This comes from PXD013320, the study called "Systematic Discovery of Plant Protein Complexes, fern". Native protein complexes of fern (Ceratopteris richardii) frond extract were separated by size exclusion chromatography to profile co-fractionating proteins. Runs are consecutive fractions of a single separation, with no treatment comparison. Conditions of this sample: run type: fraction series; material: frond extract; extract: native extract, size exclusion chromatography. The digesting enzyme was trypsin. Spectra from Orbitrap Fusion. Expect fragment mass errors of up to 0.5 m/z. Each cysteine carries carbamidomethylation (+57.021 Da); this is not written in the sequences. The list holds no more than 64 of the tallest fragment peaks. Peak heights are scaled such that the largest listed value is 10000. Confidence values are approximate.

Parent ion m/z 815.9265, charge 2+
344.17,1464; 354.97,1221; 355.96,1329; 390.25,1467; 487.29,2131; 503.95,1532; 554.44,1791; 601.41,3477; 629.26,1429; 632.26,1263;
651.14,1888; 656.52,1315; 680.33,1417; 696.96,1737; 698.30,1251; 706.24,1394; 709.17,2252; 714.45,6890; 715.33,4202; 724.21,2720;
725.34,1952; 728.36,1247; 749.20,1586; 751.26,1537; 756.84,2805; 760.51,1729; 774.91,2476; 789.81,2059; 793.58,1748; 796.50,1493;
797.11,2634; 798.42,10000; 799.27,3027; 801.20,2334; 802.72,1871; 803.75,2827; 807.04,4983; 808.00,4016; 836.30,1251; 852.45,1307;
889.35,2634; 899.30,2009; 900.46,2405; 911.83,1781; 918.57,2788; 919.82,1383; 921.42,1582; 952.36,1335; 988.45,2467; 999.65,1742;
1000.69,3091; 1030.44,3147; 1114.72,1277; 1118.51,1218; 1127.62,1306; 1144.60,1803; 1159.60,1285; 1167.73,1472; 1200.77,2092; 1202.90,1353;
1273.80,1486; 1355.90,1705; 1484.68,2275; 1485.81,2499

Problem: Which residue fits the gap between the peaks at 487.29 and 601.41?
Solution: It works out to 114.12, which fits asparagine (N) (residue mass 114.04).

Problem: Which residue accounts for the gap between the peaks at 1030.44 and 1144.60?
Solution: The gap is 114.16, which matches asparagine (N), residue mass 114.04.

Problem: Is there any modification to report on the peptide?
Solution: No modifications to list.

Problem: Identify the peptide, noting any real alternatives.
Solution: VDESSNWVLNNILK (99%)

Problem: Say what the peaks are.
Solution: b3 at 344.17, y4 at 487.29, y5 at 601.41, b6 at 632.26, y6 at 714.45, y6 isotope at 715.33, y7-NH3 at 796.50, b7-NH3 at 801.20, parent-H2O++ at 807.04, a8 at 889.35, b8-H2O at 899.30, b8-NH3 at 900.46, y8 at 999.65, b9 at 1030.44, b10 at 1144.60, y10 at 1200.77, b13 at 1484.68, b13 isotope at 1485.81

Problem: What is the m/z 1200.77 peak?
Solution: The ion y10 accounts for m/z 1200.77: the last 10 residues (SNWVLNNILK), charge 1+.

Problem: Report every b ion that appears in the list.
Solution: b3, b6, b9, b10 and b13.

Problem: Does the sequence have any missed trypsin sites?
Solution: Zero missed sites.